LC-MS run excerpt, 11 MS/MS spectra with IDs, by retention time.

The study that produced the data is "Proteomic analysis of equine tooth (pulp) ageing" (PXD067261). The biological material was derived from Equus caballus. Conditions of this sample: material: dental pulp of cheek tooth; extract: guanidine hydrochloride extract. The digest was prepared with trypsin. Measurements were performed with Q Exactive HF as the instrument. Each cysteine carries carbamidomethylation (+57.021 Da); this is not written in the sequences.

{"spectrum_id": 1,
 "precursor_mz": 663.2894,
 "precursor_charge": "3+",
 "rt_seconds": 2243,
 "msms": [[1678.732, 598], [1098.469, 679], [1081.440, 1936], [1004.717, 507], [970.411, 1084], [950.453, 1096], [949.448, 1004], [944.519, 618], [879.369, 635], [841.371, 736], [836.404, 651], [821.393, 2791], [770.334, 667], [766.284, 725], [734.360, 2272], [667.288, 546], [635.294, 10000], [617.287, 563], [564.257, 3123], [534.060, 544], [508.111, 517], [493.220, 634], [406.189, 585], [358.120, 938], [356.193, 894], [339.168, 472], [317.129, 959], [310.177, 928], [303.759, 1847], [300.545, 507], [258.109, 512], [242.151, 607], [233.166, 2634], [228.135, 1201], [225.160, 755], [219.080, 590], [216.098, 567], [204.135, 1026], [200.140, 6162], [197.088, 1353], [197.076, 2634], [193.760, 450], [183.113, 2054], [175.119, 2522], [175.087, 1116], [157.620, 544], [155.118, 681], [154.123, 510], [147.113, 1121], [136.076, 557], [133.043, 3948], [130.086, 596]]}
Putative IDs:
1. CGVM[Oxidation]ASSGLCQSVAASCAR, 0.99
Matched intensity: 46% | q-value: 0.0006
Interpreted peaks:
mz,ion
175.119,y1
406.189,y3
493.220,y4
564.257,y5
635.294,y6
734.360,y7
821.393,y8
949.448,y9
317.129,b3
766.284,b8
879.369,b9
617.287,y6-H2O
133.043,a1
216.098,internal QS
219.080,internal M[Oxidation]A
242.151,internal VAA
950.453,y9 iso1

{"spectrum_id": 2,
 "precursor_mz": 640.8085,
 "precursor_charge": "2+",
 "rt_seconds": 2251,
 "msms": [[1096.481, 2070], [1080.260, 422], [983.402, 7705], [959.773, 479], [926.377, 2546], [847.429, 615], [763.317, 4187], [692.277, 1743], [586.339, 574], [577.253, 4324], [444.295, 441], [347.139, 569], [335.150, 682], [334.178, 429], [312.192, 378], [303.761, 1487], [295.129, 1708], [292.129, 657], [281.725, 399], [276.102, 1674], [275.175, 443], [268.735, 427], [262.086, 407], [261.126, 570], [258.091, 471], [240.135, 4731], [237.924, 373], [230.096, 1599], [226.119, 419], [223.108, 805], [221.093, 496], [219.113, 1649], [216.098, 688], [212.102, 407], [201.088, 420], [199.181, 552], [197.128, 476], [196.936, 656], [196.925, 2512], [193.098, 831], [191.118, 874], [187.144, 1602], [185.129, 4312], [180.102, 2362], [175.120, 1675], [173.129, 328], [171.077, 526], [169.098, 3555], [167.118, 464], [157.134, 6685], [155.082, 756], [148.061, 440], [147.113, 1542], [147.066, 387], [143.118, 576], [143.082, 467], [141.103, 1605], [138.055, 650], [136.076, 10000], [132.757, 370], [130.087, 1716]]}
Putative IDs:
1. ALLGYADNQCR, 0.99
Matched intensity: 53% | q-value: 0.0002
Interpreted peaks:
mz,ion
175.120,y1
335.150,y2
577.253,y4
692.277,y5
763.317,y6
926.377,y7
983.402,y8
1096.481,y9
185.129,b2
167.118,b2-H2O
157.134,a2
193.098,internal GY-CO
221.093,internal GY
292.129,internal GYA
334.178,internal LGY
136.076,imm(Y)

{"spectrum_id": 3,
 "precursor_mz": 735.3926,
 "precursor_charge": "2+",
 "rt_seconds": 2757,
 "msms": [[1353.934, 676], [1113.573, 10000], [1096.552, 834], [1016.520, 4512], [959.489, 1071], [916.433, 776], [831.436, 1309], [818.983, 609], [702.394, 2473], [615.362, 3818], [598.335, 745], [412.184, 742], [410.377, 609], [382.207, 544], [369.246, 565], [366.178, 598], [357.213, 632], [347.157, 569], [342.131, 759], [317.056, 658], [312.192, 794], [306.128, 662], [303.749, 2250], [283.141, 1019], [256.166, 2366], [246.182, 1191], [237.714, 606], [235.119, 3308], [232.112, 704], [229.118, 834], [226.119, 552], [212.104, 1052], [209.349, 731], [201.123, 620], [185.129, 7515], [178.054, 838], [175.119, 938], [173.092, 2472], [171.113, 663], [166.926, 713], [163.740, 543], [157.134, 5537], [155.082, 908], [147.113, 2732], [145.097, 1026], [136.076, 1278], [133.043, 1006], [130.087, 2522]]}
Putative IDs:
1. ALATPGGAESPPVFR, 0.99
Matched intensity: 63% | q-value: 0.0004
Interpreted peaks:
mz,ion
175.119,y1
615.362,y5
702.394,y6
831.436,y7
959.489,y9
1016.520,y10
1113.573,y11
185.129,b2
256.166,b3
357.213,b4
598.335,y5-NH3
1096.552,y11-NH3
157.134,a2
145.097,internal AT-CO
155.082,internal PG
173.092,internal AT
212.104,internal PGG
283.141,internal PGGA
412.184,internal PGGAE

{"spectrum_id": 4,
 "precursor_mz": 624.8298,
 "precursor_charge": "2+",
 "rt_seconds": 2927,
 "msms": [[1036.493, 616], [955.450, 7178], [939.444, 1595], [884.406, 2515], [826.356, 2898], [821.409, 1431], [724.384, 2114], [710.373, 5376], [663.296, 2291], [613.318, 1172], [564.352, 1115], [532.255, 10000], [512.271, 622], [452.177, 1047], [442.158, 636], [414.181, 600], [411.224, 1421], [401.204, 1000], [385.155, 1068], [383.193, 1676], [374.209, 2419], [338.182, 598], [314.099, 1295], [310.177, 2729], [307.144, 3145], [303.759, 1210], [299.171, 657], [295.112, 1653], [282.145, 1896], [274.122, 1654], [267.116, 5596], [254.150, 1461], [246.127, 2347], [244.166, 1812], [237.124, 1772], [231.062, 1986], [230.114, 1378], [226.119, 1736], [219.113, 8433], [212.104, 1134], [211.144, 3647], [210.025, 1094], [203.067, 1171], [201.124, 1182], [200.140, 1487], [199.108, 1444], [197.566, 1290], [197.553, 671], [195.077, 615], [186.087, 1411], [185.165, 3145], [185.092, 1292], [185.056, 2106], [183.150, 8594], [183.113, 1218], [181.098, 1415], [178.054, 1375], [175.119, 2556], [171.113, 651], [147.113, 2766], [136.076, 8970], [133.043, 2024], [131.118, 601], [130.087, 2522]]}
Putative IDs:
1. VIPLYMPQCK, 0.99
Matched intensity: 29% | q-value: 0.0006
Interpreted peaks:
mz,ion
147.113,y1
307.144,y2
532.255,y4
663.296,y5
826.356,y6
939.444,y7
1036.493,y8
130.087,y1-NH3
185.165,a2
374.209,internal PLY
133.043,imm(C(cam))
136.076,imm(Y)
Likely interfering peptide: DDTQCLANLQPTTTYK (3+, m/z 623.63): b2 231.062, y2 310.177, y3 411.224, y4 512.271, y5 613.318, y6 710.373

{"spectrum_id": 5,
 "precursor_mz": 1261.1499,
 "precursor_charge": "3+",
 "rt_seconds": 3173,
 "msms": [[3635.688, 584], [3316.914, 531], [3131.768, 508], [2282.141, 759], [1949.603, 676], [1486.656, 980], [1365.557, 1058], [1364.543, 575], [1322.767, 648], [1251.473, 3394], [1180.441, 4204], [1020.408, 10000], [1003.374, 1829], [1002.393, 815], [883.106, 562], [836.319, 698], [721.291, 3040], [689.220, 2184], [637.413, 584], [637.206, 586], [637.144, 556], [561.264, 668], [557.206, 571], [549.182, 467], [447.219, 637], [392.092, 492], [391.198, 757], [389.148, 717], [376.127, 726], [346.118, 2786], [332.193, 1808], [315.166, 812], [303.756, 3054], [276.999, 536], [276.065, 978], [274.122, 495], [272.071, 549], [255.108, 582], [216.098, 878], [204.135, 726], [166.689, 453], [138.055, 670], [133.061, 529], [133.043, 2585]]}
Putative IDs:
1. GQCLDGQCLCDEGFTGEDCSQLACPSDCNDQGK, 0.90
Matched intensity: 73% | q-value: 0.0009
Interpreted peaks:
mz,ion
204.135,y2
332.193,y3
447.219,y4
561.264,y5
721.291,y6
836.319,y7
1020.408,y9
1180.441,y10
1251.473,y11
1364.543,y12
346.118,b3
315.166,y3-NH3
1002.393,y9-H2O
1003.374,y9-NH3
557.206,b5-NH3
216.098,internal SQ
274.122,internal CL
276.065,internal CD
376.127,internal CSQ
389.148,internal CLD
549.182,internal CLCD
689.220,internal PSDCND
133.043,imm(C(cam))

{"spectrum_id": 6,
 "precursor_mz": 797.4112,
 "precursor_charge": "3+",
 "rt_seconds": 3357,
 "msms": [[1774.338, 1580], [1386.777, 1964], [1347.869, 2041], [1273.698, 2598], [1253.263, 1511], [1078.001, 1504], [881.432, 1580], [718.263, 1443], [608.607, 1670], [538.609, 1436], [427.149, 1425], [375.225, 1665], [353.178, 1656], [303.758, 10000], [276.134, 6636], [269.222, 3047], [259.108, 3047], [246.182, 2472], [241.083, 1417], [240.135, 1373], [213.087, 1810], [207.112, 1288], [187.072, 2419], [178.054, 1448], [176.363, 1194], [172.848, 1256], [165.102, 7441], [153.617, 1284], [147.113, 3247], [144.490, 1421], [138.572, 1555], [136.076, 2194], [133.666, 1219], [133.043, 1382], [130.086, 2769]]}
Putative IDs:
1. FQEEGEGQVLGLAEKETAVEVK, 0.90
Matched intensity: 30% | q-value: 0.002
Interpreted peaks:
mz,ion
147.113,y1
246.182,y2
375.225,y3
1273.698,y12
1386.777,y13
276.134,b2
130.086,y1-NH3
259.108,b2-NH3

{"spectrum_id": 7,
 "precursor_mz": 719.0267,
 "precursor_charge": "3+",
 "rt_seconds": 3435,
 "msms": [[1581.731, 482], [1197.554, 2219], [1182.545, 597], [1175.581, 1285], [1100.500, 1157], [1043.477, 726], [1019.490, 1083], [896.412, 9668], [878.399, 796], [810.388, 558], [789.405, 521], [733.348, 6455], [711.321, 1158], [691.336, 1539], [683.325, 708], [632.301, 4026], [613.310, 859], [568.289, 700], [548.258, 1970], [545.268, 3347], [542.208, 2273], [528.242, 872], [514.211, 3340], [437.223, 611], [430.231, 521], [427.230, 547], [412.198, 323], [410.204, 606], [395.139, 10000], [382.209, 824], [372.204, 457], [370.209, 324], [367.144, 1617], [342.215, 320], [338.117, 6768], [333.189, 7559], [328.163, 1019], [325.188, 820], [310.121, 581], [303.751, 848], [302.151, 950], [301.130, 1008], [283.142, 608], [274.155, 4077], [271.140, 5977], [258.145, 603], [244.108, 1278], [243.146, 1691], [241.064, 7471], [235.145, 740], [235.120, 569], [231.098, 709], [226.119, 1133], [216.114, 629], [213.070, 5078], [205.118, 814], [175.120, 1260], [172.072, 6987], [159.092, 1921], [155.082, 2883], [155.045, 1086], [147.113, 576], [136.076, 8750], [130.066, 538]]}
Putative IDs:
1. GNVVGWGVTEIQPHGGAQYVS, 0.90
Matched intensity: 24% | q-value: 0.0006
Interpreted peaks:
mz,ion
205.118,y2
172.072,b2
271.140,b3
370.209,b4
427.230,b5
613.310,b6
155.045,b2-NH3
410.204,b5-NH3
243.146,a3
342.215,a4
258.145,internal GVT
301.130,internal GWG
548.258,internal PHGGAQ
136.076,imm(Y)
159.092,imm(W)

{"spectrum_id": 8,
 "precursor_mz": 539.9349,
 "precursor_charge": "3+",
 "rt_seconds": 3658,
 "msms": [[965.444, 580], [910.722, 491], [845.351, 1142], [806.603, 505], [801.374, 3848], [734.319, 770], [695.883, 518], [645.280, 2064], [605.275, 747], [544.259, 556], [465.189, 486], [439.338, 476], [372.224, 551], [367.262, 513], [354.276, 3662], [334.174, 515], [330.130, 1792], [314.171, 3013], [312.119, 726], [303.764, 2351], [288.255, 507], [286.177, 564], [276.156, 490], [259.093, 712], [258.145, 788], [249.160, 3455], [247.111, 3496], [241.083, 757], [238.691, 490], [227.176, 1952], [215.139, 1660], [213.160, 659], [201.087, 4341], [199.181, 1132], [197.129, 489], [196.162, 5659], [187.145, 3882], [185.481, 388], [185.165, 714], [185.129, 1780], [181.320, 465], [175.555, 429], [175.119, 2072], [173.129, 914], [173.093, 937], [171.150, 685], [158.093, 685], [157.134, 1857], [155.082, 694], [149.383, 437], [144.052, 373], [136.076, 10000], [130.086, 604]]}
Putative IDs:
1. TLAEELVQEAEEEK, 0.90
Matched intensity: 15% | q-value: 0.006
Interpreted peaks:
mz,ion
276.156,y2
605.275,y5
734.319,y6
215.139,b2
286.177,b3
544.259,b5
130.086,y1-NH3
258.145,y2-H2O
845.351,y7-NH3
197.129,b2-H2O
187.145,a2

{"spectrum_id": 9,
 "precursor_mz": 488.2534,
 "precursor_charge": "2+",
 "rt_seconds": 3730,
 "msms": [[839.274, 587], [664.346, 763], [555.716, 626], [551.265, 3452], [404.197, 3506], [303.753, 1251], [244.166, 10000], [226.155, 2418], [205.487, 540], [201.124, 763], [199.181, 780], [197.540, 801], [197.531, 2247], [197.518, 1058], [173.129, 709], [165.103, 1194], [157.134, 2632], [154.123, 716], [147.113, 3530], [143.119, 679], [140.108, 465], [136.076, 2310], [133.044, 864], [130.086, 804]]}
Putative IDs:
1. [Gln->pyro-Glu]-QSLLFCPK, 0.99
Matched intensity: 63% | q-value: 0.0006
Interpreted peaks:
mz,ion
147.113,y1
244.166,y2
404.197,y3
551.265,y4
664.346,y5
130.086,y1-NH3
226.155,y2-H2O
173.129,internal SL-CO
201.124,internal SL
133.044,imm(C(cam))

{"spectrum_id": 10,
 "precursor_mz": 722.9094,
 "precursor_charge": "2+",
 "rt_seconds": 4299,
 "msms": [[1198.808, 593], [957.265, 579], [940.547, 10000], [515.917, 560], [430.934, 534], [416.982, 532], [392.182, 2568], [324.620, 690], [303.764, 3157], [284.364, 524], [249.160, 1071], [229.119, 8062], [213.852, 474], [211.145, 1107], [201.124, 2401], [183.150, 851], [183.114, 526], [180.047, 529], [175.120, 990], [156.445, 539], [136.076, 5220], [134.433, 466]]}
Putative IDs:
1. VEYIPLIEEALR, 0.90
Matched intensity: 74% | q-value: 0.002
Interpreted peaks:
mz,ion
175.120,y1
940.547,y8
229.119,b2
392.182,b3
201.124,a2
183.150,internal IP-CO
211.145,internal IP
136.076,imm(Y)

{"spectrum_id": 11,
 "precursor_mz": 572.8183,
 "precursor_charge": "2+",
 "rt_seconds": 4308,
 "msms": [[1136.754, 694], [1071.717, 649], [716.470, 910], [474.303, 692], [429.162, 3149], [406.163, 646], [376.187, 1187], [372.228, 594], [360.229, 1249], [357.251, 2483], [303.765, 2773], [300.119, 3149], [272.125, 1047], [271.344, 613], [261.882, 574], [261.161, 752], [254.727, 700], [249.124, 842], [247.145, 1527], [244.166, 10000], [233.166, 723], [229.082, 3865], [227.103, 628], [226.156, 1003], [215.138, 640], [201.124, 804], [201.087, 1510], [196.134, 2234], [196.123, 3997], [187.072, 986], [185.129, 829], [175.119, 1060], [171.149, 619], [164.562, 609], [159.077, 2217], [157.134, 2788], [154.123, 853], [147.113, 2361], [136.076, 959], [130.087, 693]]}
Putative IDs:
1. [Acetyl]-ADAEVFILPK, 0.99
Matched intensity: 61% | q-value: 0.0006
Interpreted peaks:
mz,ion
147.113,y1
244.166,y2
357.251,y3
716.470,y6
229.082,b2
300.119,b3
429.162,b4
130.087,y1-NH3
226.156,y2-H2O
201.087,a2
272.125,a3
159.077,internal DA-CO
187.072,internal DA
233.166,internal FI-CO
247.145,internal VF
261.161,internal FI
360.229,internal VFI
376.187,internal EVF